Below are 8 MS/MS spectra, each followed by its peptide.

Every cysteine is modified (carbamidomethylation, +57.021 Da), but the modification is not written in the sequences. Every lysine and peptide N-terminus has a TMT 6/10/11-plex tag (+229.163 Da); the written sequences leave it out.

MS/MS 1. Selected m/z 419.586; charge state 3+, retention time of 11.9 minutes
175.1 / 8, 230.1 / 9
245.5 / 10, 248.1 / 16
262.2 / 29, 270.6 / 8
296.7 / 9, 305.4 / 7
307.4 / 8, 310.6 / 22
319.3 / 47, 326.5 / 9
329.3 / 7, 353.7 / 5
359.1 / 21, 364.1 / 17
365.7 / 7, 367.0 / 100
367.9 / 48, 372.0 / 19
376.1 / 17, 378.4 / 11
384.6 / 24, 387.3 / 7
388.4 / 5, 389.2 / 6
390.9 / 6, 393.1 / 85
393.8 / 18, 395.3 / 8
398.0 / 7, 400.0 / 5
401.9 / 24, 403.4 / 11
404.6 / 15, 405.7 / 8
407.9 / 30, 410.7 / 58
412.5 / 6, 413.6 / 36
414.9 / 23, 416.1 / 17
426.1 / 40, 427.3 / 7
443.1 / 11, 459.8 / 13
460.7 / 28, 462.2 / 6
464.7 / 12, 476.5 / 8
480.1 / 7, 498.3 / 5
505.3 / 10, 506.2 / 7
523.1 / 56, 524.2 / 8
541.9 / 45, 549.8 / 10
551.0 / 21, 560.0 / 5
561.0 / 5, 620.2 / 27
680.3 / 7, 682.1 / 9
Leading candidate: RGPPPPPPGR - 99%
Formula: C54[13C]4H94N17[15N]O13; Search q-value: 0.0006
Matched peaks:
- y1, 175.1
- y5 2+, 262.2
- y6 2+, 310.6
- b4 2+, 319.3
- precursor-H2O 3+, 413.6
- y4, 426.1
- y4 13C, 427.3
- b2, 443.1
- b7 2+, 464.7
- y5, 523.1
- y5 13C, 524.2
- b9 2+, 541.9
- y6, 620.2

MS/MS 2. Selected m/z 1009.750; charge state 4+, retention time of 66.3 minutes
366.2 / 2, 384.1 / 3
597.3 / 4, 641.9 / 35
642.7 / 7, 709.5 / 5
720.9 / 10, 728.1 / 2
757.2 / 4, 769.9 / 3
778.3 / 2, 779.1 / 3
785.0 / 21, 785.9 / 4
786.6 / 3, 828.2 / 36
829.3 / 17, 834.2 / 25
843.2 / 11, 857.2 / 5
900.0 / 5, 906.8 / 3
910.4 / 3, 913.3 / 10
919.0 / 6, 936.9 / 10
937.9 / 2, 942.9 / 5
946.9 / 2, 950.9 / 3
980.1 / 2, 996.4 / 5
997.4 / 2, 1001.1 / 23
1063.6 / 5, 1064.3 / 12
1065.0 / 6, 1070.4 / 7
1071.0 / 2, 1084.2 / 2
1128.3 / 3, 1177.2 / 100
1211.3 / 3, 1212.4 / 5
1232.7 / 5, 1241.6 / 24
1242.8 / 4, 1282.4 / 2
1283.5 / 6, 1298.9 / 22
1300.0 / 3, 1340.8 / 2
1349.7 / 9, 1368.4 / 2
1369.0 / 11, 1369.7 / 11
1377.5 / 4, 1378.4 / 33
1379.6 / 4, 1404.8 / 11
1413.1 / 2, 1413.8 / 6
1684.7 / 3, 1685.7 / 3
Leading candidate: APETEAPASQAGTDEPEPEGTAVQVQENQDTRPK - 90%
Formula: C163[13C]8H273N45[15N]2O65; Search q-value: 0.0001
Matched peaks:
- b11 2+, 641.9
- b13 2+, 720.9
- b5, 757.2
- y19 3+, 785.0
- b6 or y20 3+, 828.2
- b15 2+, 843.2
- y24-H2O 3+ or y24-NH3 3+, 936.9
- b17-H2O 2+, 946.9
- y17 2+, 1063.6
- y18 2+, 1128.3
- y20 2+, 1241.6
- y21 2+, 1298.9
- y23-H2O 2+ or y23-NH3 2+, 1369.0
- b15, 1684.7
- b15 13C, 1685.7

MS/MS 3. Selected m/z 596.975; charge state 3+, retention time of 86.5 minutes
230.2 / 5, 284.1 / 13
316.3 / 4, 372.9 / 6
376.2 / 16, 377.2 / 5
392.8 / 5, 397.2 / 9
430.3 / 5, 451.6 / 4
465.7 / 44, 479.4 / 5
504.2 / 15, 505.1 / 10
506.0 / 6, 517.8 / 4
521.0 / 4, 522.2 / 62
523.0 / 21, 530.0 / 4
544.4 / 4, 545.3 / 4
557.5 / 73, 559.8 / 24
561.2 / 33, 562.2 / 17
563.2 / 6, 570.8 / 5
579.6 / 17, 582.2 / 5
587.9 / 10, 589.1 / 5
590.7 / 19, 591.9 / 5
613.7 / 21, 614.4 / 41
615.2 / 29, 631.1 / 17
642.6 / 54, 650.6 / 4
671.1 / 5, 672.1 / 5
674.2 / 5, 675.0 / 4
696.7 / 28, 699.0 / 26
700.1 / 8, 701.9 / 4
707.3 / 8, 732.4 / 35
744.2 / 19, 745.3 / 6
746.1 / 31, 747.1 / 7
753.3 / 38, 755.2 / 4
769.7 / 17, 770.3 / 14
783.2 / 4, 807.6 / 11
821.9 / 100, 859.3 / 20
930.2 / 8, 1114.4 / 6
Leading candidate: ESGQLWLDAYLHQ - 99%
Formula: C79[13C]4H122N19[15N]O24; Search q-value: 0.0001
Matched peaks:
- y2, 284.1
- y3, 397.2
- y7 2+, 430.3
- b6 2+, 465.7
- b7 2+, 522.2
- y9 2+ or b8 2+, 579.6
- y5 or b4, 631.1
- b10 2+, 696.7
- b5, 744.2
- b5 13C, 745.3
- y6, 746.1
- y6 13C, 747.1
- b11 2+, 753.3
- b12 2+, 821.9
- y7, 859.3
- b6, 930.2

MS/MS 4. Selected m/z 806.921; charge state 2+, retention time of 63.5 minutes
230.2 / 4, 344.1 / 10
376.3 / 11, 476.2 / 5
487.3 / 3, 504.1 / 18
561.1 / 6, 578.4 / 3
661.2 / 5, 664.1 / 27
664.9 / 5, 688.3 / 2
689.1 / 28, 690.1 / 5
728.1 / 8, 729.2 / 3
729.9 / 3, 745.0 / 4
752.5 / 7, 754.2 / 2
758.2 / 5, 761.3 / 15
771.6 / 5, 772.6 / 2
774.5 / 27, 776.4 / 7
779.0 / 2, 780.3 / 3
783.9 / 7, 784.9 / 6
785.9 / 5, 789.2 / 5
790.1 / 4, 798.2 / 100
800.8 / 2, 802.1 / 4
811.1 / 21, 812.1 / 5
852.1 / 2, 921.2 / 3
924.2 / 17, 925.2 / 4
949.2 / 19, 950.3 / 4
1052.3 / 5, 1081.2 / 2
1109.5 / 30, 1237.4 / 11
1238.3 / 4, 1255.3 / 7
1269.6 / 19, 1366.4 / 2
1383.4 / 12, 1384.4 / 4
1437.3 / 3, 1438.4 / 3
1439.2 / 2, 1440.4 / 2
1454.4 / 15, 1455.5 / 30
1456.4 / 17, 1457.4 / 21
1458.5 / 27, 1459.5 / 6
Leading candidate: NCGQLFCQK - 99%
Formula: C63[13C]8H115N17[15N]2O19S2; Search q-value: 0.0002
Matched peaks:
- b1, 344.1
- y1, 376.3
- a2, 476.2
- y2 or b2, 504.1
- b3, 561.1
- a4, 661.2
- y3, 664.1
- y3 13C, 664.9
- b4, 689.1
- b4 13C, 690.1
- precursor-H2O 2+, 798.2
- b5, 802.1
- y4, 811.1
- y4 13C, 812.1
- a6, 921.2
- y5, 924.2
- y5 13C, 925.2
- b6, 949.2
- b6 13C, 950.3
- y6, 1052.3
- y7, 1109.5
- b8, 1237.4
- b8 13C, 1238.3
- y8, 1269.6

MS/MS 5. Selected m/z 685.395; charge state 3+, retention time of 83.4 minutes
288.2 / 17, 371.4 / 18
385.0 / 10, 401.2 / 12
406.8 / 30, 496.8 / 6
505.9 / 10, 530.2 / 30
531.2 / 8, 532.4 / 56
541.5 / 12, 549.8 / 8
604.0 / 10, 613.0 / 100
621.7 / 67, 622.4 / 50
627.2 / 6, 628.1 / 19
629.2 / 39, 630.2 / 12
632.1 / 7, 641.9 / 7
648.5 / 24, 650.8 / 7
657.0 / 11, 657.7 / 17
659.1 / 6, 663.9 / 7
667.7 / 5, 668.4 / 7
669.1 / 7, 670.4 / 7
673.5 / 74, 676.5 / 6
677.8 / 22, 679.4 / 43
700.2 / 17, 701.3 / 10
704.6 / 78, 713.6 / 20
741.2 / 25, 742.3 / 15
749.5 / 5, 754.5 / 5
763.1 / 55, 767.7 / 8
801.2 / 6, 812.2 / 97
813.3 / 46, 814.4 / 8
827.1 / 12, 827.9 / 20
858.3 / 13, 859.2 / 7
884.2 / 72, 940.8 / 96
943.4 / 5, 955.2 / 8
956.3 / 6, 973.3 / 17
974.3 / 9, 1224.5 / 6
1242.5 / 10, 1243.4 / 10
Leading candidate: VAEVIAPTADGTAVELIR - 99%
Formula: C88[13C]4H157N22[15N]O29; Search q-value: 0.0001
Matched peaks:
- y3 or y7 2+, 401.2
- y4, 530.2
- y4 13C, 531.2
- b9 2+, 541.5
- y12 2+, 621.7
- b11 2+, 627.2
- b4, 628.1
- y5, 629.2
- y5 13C, 630.2
- y13 2+, 657.7
- b12 2+, 677.8
- precursor-H2O 3+, 679.4
- y6, 700.2
- y6 13C, 701.3
- y14 2+ or b13 2+, 713.6
- b5, 741.2
- b5 13C, 742.3
- y15 2+ or b14 2+, 763.1
- y7, 801.2
- b6, 812.2
- b6 13C, 813.3
- y16 2+, 827.9
- y8, 858.3
- y8 13C, 859.2
- b16 2+, 884.2
- b17 2+, 940.8
- y9, 973.3
- y9 13C, 974.3
- y12-H2O, 1224.5
- y12, 1242.5

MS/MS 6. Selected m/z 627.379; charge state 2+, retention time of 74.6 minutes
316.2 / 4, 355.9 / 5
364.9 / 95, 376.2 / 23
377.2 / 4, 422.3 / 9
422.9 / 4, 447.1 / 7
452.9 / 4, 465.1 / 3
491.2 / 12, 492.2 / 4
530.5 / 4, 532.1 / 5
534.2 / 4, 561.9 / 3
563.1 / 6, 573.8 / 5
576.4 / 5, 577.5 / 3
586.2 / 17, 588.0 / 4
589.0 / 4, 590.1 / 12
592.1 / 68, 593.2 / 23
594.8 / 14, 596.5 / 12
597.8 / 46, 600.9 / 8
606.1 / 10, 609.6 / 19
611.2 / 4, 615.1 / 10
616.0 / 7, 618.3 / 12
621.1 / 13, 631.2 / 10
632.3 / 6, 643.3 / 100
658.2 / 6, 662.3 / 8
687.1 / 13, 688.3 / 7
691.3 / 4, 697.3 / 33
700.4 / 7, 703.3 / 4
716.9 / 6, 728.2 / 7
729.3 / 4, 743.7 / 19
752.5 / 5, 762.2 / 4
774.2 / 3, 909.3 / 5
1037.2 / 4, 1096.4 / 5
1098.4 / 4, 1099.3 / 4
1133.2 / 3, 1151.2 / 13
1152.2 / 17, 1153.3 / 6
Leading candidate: DFATTLK - 90%
Formula: C52[13C]8H98N10[15N]2O16; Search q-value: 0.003
Matched peaks:
- y1, 376.2
- y1 13C, 377.2
- precursor-H2O 2+, 618.3

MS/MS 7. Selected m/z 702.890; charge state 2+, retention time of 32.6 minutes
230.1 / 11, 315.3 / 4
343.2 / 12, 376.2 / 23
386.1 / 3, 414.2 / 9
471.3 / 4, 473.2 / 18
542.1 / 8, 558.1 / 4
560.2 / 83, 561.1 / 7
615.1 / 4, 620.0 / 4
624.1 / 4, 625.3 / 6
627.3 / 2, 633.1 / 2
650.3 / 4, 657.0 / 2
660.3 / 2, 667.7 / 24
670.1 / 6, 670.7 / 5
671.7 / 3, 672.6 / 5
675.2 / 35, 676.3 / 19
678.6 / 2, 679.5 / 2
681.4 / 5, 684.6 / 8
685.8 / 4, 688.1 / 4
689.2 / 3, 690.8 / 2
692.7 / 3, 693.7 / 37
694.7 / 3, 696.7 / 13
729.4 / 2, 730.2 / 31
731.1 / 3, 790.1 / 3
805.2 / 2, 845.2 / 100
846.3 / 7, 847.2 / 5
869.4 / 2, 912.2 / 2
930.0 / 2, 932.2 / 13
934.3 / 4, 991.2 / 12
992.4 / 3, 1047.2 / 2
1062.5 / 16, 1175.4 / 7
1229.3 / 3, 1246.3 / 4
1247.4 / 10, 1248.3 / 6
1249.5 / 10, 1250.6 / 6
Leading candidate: LAGSGDDSPK - 99%
Formula: C54[13C]8H103N13[15N]2O21; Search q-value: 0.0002
Matched peaks:
- b1, 343.2
- y1, 376.2
- a2, 386.1
- b2, 414.2
- b3, 471.3
- y2, 473.2
- y3-H2O, 542.1
- b4, 558.1
- y3, 560.2
- y3 13C, 561.1
- b5, 615.1
- y4, 675.2
- y4 13C, 676.3
- precursor-H2O 2+, 693.7
- b6, 730.2
- b6 13C, 731.1
- b7, 845.2
- b7 13C, 846.3
- b8, 932.2
- y7, 934.3
- y8, 991.2
- y8 13C, 992.4
- y9, 1062.5

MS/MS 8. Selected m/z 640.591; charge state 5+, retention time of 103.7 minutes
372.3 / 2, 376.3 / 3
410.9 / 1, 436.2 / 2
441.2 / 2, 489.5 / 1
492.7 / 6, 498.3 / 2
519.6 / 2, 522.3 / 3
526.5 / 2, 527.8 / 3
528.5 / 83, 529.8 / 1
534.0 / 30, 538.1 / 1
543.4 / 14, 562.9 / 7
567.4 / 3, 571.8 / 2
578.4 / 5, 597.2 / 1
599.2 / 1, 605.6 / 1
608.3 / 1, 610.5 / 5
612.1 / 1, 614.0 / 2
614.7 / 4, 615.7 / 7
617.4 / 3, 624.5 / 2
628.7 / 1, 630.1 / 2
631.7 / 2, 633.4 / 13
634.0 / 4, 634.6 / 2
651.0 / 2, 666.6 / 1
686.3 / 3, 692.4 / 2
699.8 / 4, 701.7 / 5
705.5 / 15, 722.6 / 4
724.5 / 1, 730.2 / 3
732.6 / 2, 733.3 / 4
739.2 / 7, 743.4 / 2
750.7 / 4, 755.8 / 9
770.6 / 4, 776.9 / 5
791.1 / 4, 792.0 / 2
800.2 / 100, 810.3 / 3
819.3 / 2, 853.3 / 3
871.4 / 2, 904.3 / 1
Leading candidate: VVDSLQLTGTKPVATPVDWKK - 99%
Formula: C136[13C]16H252N30[15N]4O39; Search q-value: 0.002
Matched peaks:
- y1, 376.3
- y10 3+, 534.0
- b3, 543.4
- y13 3+, 705.5
- b5, 743.4
- y10 2+, 800.2
- b6, 871.4

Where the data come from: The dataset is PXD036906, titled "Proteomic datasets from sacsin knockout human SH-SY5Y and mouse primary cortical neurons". This one is from Mus musculus. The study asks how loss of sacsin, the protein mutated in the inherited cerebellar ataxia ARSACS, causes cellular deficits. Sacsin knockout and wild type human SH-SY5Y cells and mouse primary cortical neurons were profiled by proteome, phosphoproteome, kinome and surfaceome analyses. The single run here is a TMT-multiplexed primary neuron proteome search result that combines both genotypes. Digestion: trypsin. Ion dissociation was performed by CID. Fragment masses are of low resolution, good to about 0.5 m/z.